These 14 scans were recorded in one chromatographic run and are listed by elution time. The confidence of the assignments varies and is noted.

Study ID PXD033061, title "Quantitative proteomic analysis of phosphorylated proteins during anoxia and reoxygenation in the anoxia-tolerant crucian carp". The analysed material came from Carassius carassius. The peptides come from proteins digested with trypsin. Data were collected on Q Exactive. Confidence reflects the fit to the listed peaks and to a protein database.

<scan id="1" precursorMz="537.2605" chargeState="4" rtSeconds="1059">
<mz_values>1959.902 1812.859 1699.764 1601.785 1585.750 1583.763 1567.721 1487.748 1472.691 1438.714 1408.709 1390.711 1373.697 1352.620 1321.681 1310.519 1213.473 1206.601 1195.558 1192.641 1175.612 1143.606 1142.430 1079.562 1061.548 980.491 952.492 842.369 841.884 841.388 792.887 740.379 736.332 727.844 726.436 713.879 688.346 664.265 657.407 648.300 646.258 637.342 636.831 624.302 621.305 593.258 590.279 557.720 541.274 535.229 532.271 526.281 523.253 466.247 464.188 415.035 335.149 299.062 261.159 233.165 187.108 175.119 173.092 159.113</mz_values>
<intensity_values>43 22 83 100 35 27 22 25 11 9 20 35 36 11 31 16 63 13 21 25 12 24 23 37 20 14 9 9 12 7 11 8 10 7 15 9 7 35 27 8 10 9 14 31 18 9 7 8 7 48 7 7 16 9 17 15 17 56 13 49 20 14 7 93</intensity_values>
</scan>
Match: KKNNEHQTVLESAEAEC[+57.0215]R as its M+3 isotope, 99%
Annotation: 175.119 = y1 | 335.149 = y2 | 464.188 = y3 | 535.229 = y4 | 646.258 = y5-H2O | 664.265 = y5 | 740.379 = b13²⁺ | 952.492 = a8 | 980.491 = b8 | 1061.548 = b9-H2O | 1079.562 = b9 | 1175.612 = b10-NH3 | 1192.641 = b10 | 1321.681 = b11 | 1390.711 = b12-H2O | 1408.709 = b12

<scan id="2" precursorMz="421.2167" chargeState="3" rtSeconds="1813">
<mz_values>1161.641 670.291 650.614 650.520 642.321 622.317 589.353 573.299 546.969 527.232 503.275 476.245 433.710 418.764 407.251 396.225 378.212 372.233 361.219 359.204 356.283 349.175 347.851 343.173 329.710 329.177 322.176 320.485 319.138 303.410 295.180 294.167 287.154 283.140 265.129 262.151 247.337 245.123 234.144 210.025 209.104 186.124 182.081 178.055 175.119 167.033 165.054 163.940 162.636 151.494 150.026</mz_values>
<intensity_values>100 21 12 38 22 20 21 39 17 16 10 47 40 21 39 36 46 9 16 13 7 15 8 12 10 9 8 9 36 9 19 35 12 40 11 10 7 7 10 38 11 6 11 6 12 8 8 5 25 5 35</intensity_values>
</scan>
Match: RHLLS[+79.9663]PDVSR as its M+2 isotope, 99%
Annotation: 175.119 = y1 | 245.123 = y2-NH3 | 262.151 = y2 | 287.154 = y5²⁺ | 294.167 = b2 | 295.180 = b5-H3PO4²⁺ | 361.219 = y3 | 407.251 = b3 | 476.245 = y4 | 503.275 = y9-H3PO4²⁺ | 573.299 = y5 | 589.353 = b5-H3PO4 | 642.321 = y6-H3PO4

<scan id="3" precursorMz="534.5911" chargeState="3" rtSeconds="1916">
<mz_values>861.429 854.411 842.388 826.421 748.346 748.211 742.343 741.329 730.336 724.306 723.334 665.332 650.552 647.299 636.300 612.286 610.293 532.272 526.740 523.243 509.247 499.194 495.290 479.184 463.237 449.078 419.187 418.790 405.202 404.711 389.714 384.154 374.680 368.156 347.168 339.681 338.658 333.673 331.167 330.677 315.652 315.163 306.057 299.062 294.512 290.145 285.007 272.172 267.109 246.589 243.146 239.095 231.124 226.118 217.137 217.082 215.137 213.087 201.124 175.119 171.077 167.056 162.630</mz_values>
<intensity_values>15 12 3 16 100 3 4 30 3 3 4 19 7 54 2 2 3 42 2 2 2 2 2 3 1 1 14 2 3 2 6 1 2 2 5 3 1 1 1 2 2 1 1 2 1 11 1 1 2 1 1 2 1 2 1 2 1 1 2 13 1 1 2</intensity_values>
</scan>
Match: NKHETMITDLEDR, 75%
Annotation: 175.119 = y1 | 215.137 = int(IT) | 217.082 = int(TD) | 226.118 = b2-NH3 | 243.146 = b2 | 267.109 = int(HE) | 290.145 = y2 | 368.156 = int(HET) | 374.680 = y6²⁺ | 419.187 = y3 | 499.194 = int(HETM) | 509.247 = b4 | 526.740 = b9-H2O²⁺ | 532.272 = y4 | 610.293 = b5 | 647.299 = y5 | 724.306 = b6-NH3 | 730.336 = y6-H2O | 741.329 = b6 | 748.346 = y6 | 826.421 = a7 | 854.411 = b7 | 861.429 = y7

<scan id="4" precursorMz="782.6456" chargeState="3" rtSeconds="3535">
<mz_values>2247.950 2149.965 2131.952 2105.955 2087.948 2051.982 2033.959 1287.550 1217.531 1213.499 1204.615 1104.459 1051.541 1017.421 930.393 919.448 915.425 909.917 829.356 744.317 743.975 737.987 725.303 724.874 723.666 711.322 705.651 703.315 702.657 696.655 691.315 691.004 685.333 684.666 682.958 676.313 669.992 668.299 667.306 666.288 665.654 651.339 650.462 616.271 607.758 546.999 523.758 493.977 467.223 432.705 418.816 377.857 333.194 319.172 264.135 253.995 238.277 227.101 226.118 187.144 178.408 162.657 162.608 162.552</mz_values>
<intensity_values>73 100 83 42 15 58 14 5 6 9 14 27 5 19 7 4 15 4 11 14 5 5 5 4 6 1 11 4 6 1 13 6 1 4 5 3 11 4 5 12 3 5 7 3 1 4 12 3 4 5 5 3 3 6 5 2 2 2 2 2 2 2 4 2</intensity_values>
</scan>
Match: LS[+79.9663]RS[+79.9663]RTTS[+79.9663]LSSTYSMEGSR, 40%; else LS[+79.9663]RSRT[+79.9663]TS[+79.9663]LSSTYSMEGSR, 20%; else LSRS[+79.9663]RT[+79.9663]TS[+79.9663]LSSTYSMEGSR, 20%; else LS[+79.9663]RS[+79.9663]RT[+79.9663]TSLSSTYSMEGSR, 5%
These differ only in where the modification sits.
Annotation under the best match: 319.172 = y3 | 432.705 = b7-H3PO4²⁺ | 616.271 = b10-H3PO4²⁺ | 666.288 = y6 | 829.356 = y7 | 930.393 = y8 | 1017.421 = y9 | 1104.459 = y10 | 1217.531 = y11

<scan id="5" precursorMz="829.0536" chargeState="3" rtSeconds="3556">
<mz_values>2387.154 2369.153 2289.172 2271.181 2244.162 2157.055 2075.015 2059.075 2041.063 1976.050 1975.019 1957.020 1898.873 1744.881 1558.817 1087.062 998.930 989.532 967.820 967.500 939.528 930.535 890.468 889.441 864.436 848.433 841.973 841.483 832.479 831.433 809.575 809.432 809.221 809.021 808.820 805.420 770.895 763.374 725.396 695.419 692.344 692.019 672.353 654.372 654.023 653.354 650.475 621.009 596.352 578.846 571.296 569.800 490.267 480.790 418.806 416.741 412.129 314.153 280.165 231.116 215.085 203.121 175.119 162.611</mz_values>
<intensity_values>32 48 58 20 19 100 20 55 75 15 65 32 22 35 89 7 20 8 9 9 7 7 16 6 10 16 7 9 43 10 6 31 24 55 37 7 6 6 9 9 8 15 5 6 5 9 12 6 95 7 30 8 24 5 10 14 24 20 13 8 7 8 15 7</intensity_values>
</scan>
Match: VMT[+79.9663]PVTS[+79.9663]GKTS[+79.9663]PVKHVPQPVR, 45%; else VMT[+79.9663]PVT[+79.9663]SGKTS[+79.9663]PVKHVPQPVR, 20%; else VMT[+79.9663]PVTS[+79.9663]GKT[+79.9663]SPVKHVPQPVR, 15%; else VMT[+79.9663]PVTSGKT[+79.9663]S[+79.9663]PVKHVPQPVR, 10%
These differ only in where the modification sits.
Annotation under the best match: 175.119 = y1 | 203.121 = a2 | 231.116 = b2 | 314.153 = b3-H3PO4 | 412.129 = b3 | 416.741 = y7²⁺ | 480.790 = y8²⁺ | 578.846 = y10²⁺ | 596.352 = y5 | 653.354 = y11-H2O²⁺ | 695.419 = y6 | 832.479 = y7 | 890.468 = y16-H3PO4²⁺ | 1976.050 = y18-H3PO4 | 2157.055 = y19-H3PO4

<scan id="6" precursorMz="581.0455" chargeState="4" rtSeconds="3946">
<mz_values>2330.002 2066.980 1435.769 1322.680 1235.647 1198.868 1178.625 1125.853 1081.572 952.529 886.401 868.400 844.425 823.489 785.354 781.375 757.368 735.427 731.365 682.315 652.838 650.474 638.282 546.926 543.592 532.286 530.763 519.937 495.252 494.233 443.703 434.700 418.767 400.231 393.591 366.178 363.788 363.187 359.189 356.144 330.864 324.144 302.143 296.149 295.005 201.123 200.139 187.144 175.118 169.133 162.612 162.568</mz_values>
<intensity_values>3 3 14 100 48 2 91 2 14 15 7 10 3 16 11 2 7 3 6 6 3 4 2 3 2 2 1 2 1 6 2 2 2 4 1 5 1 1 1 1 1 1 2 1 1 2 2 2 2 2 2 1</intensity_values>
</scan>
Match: N[+0.9840]LHQSGFTLSGPEEAPVRPAGR, 95%
Annotation: 175.118 = y1 | 201.123 = a2 | 356.144 = int(PEE) | 359.189 = int(TLSG) | 366.178 = b3 | 400.231 = y4 | 434.700 = b8-H2O²⁺ | 443.703 = b8²⁺ | 494.233 = b4 | 532.286 = y10-H2O²⁺ | 638.282 = b6 | 652.838 = y13-H2O²⁺ | 735.427 = y7-NH3 | 785.354 = b7 | 823.489 = y8 | 868.400 = b8-H2O | 886.401 = b8 | 952.529 = y9 | 1081.572 = y10 | 1178.625 = y11 | 1235.647 = y12 | 1322.680 = y13 | 1435.769 = y14

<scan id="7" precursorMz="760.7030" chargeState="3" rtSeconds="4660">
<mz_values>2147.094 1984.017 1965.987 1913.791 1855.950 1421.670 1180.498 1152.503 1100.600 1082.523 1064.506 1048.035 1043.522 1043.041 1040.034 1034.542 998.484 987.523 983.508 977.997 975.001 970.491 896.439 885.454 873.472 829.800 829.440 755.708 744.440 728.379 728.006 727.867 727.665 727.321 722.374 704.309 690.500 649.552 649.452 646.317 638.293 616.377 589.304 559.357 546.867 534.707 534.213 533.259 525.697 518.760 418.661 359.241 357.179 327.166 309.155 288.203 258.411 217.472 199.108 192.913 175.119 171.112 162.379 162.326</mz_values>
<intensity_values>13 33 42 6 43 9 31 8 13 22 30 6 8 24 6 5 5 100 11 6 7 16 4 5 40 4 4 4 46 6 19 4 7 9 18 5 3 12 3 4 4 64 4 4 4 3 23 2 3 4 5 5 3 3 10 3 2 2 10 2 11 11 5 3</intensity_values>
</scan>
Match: PTQS[+79.9663]SSRENLLNEQGSIALR, 60%; else PTQSS[+79.9663]SRENLLNEQGSIALR, 25%; else PTQSSS[+79.9663]RENLLNEQGSIALR, 15%
These differ only in where the modification sits.
Annotation under the best match: 171.112 = a2 | 175.119 = y1 | 199.108 = b2 | 288.203 = y2 | 309.155 = b3-H2O | 327.166 = b3 | 357.179 = int(ENL) | 359.241 = y3 | 525.697 = b9-NH3²⁺ | 534.213 = b9²⁺ | 559.357 = y5 | 616.377 = y6 | 638.293 = b11-H2O²⁺ | 704.309 = b12²⁺ | 744.440 = y7 | 873.472 = y8 | 885.454 = y16-NH3²⁺ | 970.491 = y9-NH3 | 987.523 = y9 | 1043.041 = y19-H3PO4²⁺ | 1082.523 = b10-H3PO4 | 1100.600 = y10 | 1152.503 = a10 | 1180.498 = b10 | 1855.950 = y17-H3PO4 | 1984.017 = y18-H3PO4

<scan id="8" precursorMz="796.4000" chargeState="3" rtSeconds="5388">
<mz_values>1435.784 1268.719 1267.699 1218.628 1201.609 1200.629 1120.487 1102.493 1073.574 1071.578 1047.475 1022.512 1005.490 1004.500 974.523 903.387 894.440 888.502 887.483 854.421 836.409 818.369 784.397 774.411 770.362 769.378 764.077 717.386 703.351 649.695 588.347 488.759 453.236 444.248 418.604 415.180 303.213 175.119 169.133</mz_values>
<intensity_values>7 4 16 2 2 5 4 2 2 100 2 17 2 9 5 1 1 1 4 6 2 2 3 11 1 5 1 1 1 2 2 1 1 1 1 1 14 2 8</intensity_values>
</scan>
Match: TASNLISSAVQDEPSTTPPTSRK, 90%
Annotation: 303.213 = y2 | 415.180 = int(EPST) | 444.248 = y8²⁺ | 588.347 = y5 | 774.411 = b8 | 887.483 = y8 | 894.440 = y17²⁺ | 974.523 = y9 | 1071.578 = y10 | 1200.629 = y11

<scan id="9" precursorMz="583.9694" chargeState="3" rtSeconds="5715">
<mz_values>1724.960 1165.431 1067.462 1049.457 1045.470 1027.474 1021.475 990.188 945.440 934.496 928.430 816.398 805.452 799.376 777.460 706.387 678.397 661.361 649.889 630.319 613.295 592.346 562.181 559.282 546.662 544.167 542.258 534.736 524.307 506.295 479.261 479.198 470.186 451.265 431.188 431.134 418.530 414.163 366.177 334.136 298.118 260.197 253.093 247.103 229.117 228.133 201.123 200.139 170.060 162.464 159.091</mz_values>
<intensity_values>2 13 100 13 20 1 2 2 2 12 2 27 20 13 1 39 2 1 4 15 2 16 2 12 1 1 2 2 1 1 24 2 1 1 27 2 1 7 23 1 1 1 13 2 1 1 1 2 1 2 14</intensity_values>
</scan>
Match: DHLILNVEWAKPSNN, 99%
Annotation: 159.091 = imm(W) | 200.139 = int(AK) | 201.123 = int(VE-CO) | 228.133 = int(LN) | 229.117 = int(VE) | 247.103 = y2 | 253.093 = b2 | 334.136 = y3 | 366.177 = b3 | 414.163 = y4-NH3 | 431.188 = y4 | 451.265 = a4 | 479.261 = b4 | 542.258 = y5-NH3 | 559.282 = y5 | 592.346 = b5 | 613.295 = y6-NH3 | 630.319 = y6 | 678.397 = a6 | 706.387 = b6 | 777.460 = a7 | 799.376 = y7-NH3 | 805.452 = b7 | 816.398 = y7 | 934.496 = b8 | 945.440 = y8 | 1027.474 = y9-NH3

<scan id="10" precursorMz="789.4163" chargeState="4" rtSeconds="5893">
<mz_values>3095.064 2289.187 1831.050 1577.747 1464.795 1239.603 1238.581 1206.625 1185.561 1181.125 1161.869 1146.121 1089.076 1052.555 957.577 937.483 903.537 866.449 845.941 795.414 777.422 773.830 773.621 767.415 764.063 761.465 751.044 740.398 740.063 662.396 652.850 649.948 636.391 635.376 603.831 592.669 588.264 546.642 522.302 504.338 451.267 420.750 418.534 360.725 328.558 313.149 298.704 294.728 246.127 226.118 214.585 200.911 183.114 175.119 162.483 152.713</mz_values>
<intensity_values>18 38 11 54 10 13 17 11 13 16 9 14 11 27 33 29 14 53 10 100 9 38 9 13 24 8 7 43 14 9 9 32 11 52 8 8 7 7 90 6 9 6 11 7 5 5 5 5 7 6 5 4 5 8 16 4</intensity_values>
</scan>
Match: N[+0.9840]SKPVHTTILNPHIHLIGEDAAC[+57.0215]IAYIR, 60%; else NSKPVHTTILN[+0.9840]PHIHLIGEDAAC[+57.0215]IAYIR, 30%
These differ only in where the modification sits.
Annotation under the best match: 175.119 = y1 | 313.149 = b3-H2O | 451.267 = y3 | 522.302 = y4 | 603.831 = b11²⁺ | 635.376 = y5 | 740.063 = b20³⁺ | 777.422 = b14²⁺ | 795.414 = y6 | 845.941 = b15²⁺ | 866.449 = b8 | 937.483 = y8 | 1206.625 = b11 | 1238.581 = y11 | 2289.187 = b21

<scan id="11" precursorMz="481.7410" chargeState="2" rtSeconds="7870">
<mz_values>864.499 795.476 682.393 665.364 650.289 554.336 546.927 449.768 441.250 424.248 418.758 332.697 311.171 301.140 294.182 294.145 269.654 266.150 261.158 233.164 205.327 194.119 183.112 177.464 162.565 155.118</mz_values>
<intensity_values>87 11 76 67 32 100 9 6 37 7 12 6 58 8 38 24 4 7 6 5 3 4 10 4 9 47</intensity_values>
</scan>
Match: S[+79.9663]LQLFFK, 99%
Annotation: 183.112 = b2-H3PO4 | 233.164 = int(LF-CO) | 261.158 = int(LF) | 294.182 = y2 | 311.171 = b3-H3PO4 | 441.250 = y3 | 554.336 = y4 | 665.364 = y5-NH3 | 682.393 = y5 | 795.476 = y6

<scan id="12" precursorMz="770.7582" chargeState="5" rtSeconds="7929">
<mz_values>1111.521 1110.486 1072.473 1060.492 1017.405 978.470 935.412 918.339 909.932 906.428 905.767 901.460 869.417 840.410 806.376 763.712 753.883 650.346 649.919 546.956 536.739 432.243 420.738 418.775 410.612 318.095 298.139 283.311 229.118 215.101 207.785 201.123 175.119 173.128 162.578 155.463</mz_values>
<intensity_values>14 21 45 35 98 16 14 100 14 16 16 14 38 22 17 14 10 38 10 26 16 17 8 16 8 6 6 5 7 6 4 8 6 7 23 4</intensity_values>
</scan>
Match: KDDNNESDVVESLDAVYHTGTFVQIHEMQDLGDK as its M+1 isotope, 90%
Annotation: 173.128 = int(SL-CO) | 201.123 = int(SL) | 215.101 = int(DV) | 229.118 = int(VE) | 432.243 = y4 | 536.739 = y9²⁺ | 763.712 = y20³⁺ | 806.376 = y7 | 909.932 = y16²⁺ | 918.339 = b8 | 935.412 = y8 | 978.470 = y17²⁺ | 1017.405 = b9 | 1072.473 = y9

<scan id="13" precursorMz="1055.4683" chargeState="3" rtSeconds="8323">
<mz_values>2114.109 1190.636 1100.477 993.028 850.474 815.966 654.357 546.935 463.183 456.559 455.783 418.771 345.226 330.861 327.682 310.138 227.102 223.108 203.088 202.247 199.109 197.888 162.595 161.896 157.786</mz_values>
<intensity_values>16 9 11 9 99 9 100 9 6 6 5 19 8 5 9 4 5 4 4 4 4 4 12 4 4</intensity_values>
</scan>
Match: SYETPPPS[+79.9663]PC[+57.0215]AFMDPSLNNQPVPPDAVR as its M+1 isotope, 20%; else SYET[+79.9663]PPPSPC[+57.0215]AFMDPSLNNQPVPPDAVR as its M+1 isotope, 20%; else S[+79.9663]YETPPPSPC[+57.0215]AFMDPSLNNQPVPPDAVR as its M+1 isotope, 10%; else SYETPPPSPC[+57.0215]AFMDPS[+79.9663]LNNQPVPPDAVR as its M+1 isotope, 10%
These differ only in where the modification sits.
Annotation under the best match: 199.109 = int(TP) | 223.108 = a2 | 310.138 = int(PPD) | 327.682 = y6²⁺ | 345.226 = y3 | 463.183 = b4-H2O | 654.357 = y6 | 850.474 = y8

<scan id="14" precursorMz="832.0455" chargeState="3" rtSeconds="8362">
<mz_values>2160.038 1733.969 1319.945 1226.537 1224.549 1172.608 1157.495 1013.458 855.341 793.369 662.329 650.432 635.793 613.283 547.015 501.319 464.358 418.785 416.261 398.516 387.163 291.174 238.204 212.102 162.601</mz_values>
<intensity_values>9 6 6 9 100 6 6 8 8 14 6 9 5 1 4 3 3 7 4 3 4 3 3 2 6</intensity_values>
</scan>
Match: RLSDS[+79.9663]SFVANLPNGYMMDLQR, 40%; else RLS[+79.9663]DSSFVANLPNGYMMDLQR, 35%; else RLSDSS[+79.9663]FVANLPNGYMMDLQR, 15%
These differ only in where the modification sits.
Annotation under the best match: 212.102 = int(PN) | 416.261 = y3 | 635.793 = b11²⁺ | 662.329 = y5 | 793.369 = y6 | 855.341 = b7-H2O | 1013.458 = y8 | 1157.495 = b10 | 1172.608 = b11-H3PO4 | 1224.549 = y10